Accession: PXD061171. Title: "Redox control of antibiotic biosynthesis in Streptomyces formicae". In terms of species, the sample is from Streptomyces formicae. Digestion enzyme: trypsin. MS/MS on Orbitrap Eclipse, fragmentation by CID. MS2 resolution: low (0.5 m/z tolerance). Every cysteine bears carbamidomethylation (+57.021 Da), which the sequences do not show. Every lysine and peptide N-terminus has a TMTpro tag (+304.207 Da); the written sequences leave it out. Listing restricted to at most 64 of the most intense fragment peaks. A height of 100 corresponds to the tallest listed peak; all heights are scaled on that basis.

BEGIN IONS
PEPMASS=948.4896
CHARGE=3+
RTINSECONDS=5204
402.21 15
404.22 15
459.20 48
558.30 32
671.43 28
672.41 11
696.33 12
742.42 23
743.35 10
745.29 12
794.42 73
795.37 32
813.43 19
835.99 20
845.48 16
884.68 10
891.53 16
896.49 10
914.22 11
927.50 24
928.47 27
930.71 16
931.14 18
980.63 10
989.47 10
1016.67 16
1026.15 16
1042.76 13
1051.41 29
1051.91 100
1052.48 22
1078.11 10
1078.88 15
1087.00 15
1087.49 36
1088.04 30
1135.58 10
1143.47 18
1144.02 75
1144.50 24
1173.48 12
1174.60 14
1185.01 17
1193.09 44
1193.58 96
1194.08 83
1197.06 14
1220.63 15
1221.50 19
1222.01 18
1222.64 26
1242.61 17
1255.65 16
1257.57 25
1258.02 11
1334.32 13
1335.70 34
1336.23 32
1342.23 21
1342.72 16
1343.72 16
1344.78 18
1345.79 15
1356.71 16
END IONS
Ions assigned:
- 402.21: y4
- 459.20: y5 +G
- 558.30: y6 +V
- 671.43: y7 +L
- 742.42: y8 +A
- 813.43: y9 +A
- 927.50: y10 +N
- 1242.61: y13 +SDL
- 928.47: y19 2+
- 1220.63: y24 2+
- 404.22: b1 +V
- 794.42: b4 +TCE
- 1173.48: b8
- 1051.91: b17 2+
- 1087.49: b18 2+ +A
- 1144.02: b19 2+ +L
- 1193.58: b20 2+ +V
- 1221.50: b21 2+ +G
- 1257.57: b22 2+ +A
- 1078.11: b18-H2O 2+
- 835.99: y17 2+ or b13-H2O 2+
- 672.41: y7 iso1
- 743.35: y8 iso1
- 795.37: b4 iso1
Top hit: VTCEPPGQDAELSDLNAALVGAGVR (confidence 99%)
Mods: only the fixed ones | Chemical formula: C114[13C]7H200N32[15N]2O42S | Error: +0.5 ppm | Share of listed intensity explained: 50% | Bond coverage: 13 of 24 | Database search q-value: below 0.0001 | Protein's organism: Streptomyces formicae